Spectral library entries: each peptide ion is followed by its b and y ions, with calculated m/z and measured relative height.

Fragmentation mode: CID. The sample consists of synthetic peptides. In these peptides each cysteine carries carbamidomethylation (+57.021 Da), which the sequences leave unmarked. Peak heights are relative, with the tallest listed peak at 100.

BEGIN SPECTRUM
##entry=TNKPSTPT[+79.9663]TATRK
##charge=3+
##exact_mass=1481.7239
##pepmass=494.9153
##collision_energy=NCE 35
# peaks
(216.098 8) <b2>;
(288.677 8) <y5++>;
(344.193 8) <b3>;
(363.693 100) <b7++>;
(379.184 12) <y6++>;
(404.262 4) <y3>;
(427.710 11) <y7++>;
(441.246 5) <b4>;
(454.200 2) <b8++>;
(475.299 21) <y4>;
(478.234 11) <y8++>;
(504.724 1) <b9++>;
(521.750 37) <y9++>;
(528.278 1) <b5>;
(540.242 1) <b10++>;
(570.276 43) <y10++>;
(576.346 6) <y5>;
(590.766 2) <b11++>;
(629.325 15) <b6>;
(634.324 15) <y11++>;
(668.816 3) <b12++>;
(691.345 4) <y12++>;
(757.360 35) <y6>
END SPECTRUM

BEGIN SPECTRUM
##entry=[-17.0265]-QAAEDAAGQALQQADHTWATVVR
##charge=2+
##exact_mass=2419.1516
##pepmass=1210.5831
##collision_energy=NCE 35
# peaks
(373.256 2) <y3>;
(383.156 3) <b4>;
(474.303 11) <y4>;
(498.183 17) <b5>;
(545.341 16) <y5>;
(569.220 27) <b6>;
(640.257 18) <b7>;
(642.328 1) <y11++>;
(697.279 11) <b8>;
(706.357 1) <y12++>;
(731.420 31) <y6>;
(762.900 6) <y13++>;
(794.853 2) <b16++>;
(798.418 10) <y14++>;
(825.337 2) <b9>;
(832.468 38) <y7>;
(845.377 3) <b17++>;
(862.447 4) <y15++>;
(890.958 39) <y16++>;
(896.374 73) <b10>;
(926.477 22) <y17++>;
(938.416 1) <b18++>;
(961.995 100) <y18++>;
(969.526 67) <y8>;
(1009.458 5) <b11>;
(1019.509 23) <y19++>;
(1024.459 1) <b20++>;
(1084.030 3) <y20++>;
(1084.553 39) <y9>;
(1119.549 8) <y21++>;
(1123.527 1) <b22++>;
(1137.517 6) <b12>;
(1155.067 2) <y22++>;
(1155.591 44) <y10>;
(1265.576 11) <b13>;
(1283.649 37) <y11>;
(1336.613 7) <b14>;
(1411.708 34) <y12>;
(1451.640 1) <b15>;
(1524.792 28) <y13>;
(1588.699 11) <b16>;
(1595.829 27) <y14>;
(1689.746 10) <b17>;
(1723.887 2) <y15>;
(1780.909 7) <y16>;
(1851.946 3) <y17>;
(1875.826 5) <b18>;
(1946.863 6) <b19>
END SPECTRUM

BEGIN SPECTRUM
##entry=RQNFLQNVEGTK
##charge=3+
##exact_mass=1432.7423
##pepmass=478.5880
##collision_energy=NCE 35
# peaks
(147.113 2) <y1>;
(273.643 33) <b4++>;
(285.167 3) <b2>;
(305.182 9) <y3>;
(324.172 6) <y6++>;
(330.185 100) <b5++>;
(388.201 20) <y7++>;
(394.214 39) <b6++>;
(399.210 15) <b3>;
(434.225 35) <y4>;
(444.743 9) <y8++>;
(451.236 16) <b7++>;
(500.770 53) <b8++>;
(518.277 2) <y9++>;
(533.293 17) <y5>;
(546.278 83) <b4>;
(565.291 8) <b9++>;
(575.299 1) <y10++>;
(593.802 3) <b10++>;
(644.326 25) <b11++>;
(647.336 64) <y6>;
(659.362 23) <b5>;
(775.394 83) <y7>;
(787.421 6) <b6>;
(888.479 5) <y8>;
(901.464 2) <b7>
END SPECTRUM

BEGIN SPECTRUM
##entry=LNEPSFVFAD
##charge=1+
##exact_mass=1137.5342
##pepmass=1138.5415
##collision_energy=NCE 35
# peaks
(541.262 2) <b5>;
(598.287 3) <y5>;
(685.319 2) <y6>;
(688.330 15) <b6>;
(782.372 84) <y7>;
(787.398 100) <b7>;
(911.415 21) <y8>;
(934.467 71) <b8>;
(1005.504 94) <b9>;
(1025.457 2) <y9>
END SPECTRUM

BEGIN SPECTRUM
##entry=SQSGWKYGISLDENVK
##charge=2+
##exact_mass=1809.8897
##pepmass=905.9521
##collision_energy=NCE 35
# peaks
(303.130 1) <b3>;
(360.151 7) <b4>;
(459.251 4) <y8++>;
(489.267 22) <y4>;
(546.231 14) <b5>;
(547.767 2) <b10++>;
(569.293 2) <y10++>;
(604.294 14) <y5>;
(633.340 5) <y11++>;
(661.822 2) <b12++>;
(674.326 7) <b6>;
(717.378 12) <y6>;
(726.344 5) <b13++>;
(754.891 7) <y13++>;
(783.365 6) <b14++>;
(798.407 42) <y14++>;
(804.410 54) <y7>;
(832.899 13) <b15++>;
(837.389 27) <b7>;
(862.436 5) <y15++>;
(894.410 4) <b8>;
(917.494 9) <y8>;
(974.515 72) <y9>;
(1007.495 28) <b9>;
(1094.526 6) <b10>;
(1137.579 100) <y10>;
(1207.611 10) <b11>;
(1265.674 42) <y11>;
(1322.638 32) <b12>;
(1451.753 14) <y12>;
(1508.774 5) <y13>;
(1565.723 9) <b14>;
(1595.806 9) <y14>;
(1664.792 8) <b15>
END SPECTRUM

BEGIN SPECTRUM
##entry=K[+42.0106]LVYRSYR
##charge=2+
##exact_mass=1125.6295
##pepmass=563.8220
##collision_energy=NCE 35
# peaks
(175.119 30) <y1>;
(284.197 56) <b2>;
(291.161 3) <y4++>;
(338.182 13) <y2>;
(372.693 8) <y5++>;
(383.265 63) <b3>;
(395.235 3) <b6++>;
(422.227 15) <y6++>;
(425.214 44) <y3>;
(476.766 5) <b7++>;
(478.769 13) <y7++>;
(546.329 45) <b4>;
(581.315 5) <y4>;
(702.430 39) <b5>;
(744.379 12) <y5>;
(789.462 19) <b6>;
(843.447 17) <y6>;
(952.525 100) <b7>;
(956.531 4) <y7>
END SPECTRUM

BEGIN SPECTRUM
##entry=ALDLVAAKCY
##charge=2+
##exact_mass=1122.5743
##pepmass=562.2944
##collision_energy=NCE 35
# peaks
(182.081 27) <y1>;
(185.128 5) <b2>;
(300.155 19) <b3>;
(342.112 41) <y2>;
(356.178 1) <y6++>;
(391.742 2) <b8++>;
(412.720 2) <y7++>;
(413.239 20) <b4>;
(470.207 50) <y3>;
(471.758 58) <b9++>;
(512.308 61) <b5>;
(526.776 6) <y9++>;
(541.244 54) <y4>;
(583.345 25) <b6>;
(612.281 100) <y5>;
(654.382 44) <b7>;
(711.349 39) <y6>;
(782.477 30) <b8>;
(824.433 7) <y7>;
(939.460 16) <y8>;
(942.508 61) <b9>
END SPECTRUM

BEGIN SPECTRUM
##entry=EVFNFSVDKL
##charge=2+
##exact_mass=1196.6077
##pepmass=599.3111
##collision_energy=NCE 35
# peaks
(229.118 16) <b2>;
(260.197 28) <y2>;
(354.700 4) <y6++>;
(375.224 58) <y3>;
(376.187 10) <b3>;
(411.721 19) <y7++>;
(474.292 31) <y4>;
(485.256 68) <y8++>;
(490.230 10) <b4>;
(533.764 37) <b9++>;
(534.790 10) <y9++>;
(561.324 100) <y5>;
(637.298 22) <b5>;
(708.393 53) <y6>;
(724.330 9) <b6>;
(822.436 51) <y7>;
(823.398 25) <b7>;
(938.425 36) <b8>;
(969.504 70) <y8>;
(1066.520 17) <b9>
END SPECTRUM

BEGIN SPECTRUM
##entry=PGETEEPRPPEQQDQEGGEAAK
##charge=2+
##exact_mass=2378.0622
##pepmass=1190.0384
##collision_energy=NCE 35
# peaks
(385.172 3) <b4>;
(475.251 3) <y5>;
(514.214 6) <b5>;
(532.273 23) <y6>;
(580.763 3) <y11++>;
(643.257 26) <b6>;
(645.284 2) <y12++>;
(661.315 9) <y7>;
(740.310 2) <b7>;
(742.337 1) <y14++>;
(789.374 32) <y8>;
(795.855 6) <b14++>;
(859.884 4) <b15++>;
(868.914 25) <y16++>;
(896.411 42) <b8>;
(904.401 8) <y9>;
(924.406 13) <b16++>;
(933.435 8) <y17++>;
(952.917 4) <b17++>;
(981.427 2) <b18++>;
(993.464 2) <b9>;
(997.956 5) <y18++>;
(1032.459 10) <y10>;
(1045.948 16) <b19++>;
(1048.480 30) <y19++>;
(1081.467 19) <b20++>;
(1090.516 3) <b10>;
(1113.001 10) <y20++>;
(1116.986 32) <b21++>;
(1141.512 10) <y21++>;
(1160.518 14) <y11>;
(1219.559 20) <b11>;
(1347.618 9) <b12>;
(1386.613 2) <y13>;
(1475.676 11) <b13>;
(1483.666 30) <y14>;
(1590.703 100) <b14>;
(1639.767 1) <y15>;
(1718.762 12) <b15>;
(1736.820 54) <y16>;
(1847.804 24) <b16>;
(1865.862 6) <y17>;
(1904.826 4) <b17>;
(1961.847 3) <b18>
END SPECTRUM